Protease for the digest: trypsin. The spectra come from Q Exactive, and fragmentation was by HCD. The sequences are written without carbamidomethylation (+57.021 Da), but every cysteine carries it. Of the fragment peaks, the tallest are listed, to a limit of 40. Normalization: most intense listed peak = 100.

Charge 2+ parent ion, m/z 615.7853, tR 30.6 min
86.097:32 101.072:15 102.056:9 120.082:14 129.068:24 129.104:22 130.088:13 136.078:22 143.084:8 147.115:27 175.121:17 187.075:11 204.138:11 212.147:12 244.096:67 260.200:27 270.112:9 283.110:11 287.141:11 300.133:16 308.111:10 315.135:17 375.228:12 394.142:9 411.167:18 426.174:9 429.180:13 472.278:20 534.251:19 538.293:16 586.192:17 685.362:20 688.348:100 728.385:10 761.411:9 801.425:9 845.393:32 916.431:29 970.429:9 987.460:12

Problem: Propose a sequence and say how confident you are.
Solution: AGDAACFYDIK (0.99)

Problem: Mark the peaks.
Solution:
immonium L/I	86.097
a2	101.072
immonium F	120.082
b2	129.068
y1-H2O	129.104
y1-NH3	130.088
immonium Y	136.078
int AA	143.084
y1	147.115
int DA	187.075
b3	244.096
y2	260.200
a4	287.141
int CF	308.111
b4	315.135
y3	375.228
int FYD	426.174
y4	538.293
y5	685.362
y6	845.393
y7	916.431
y8	987.460

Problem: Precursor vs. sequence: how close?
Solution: Taking 615.7766 as the calculated m/z, the error equals +14.1 ppm.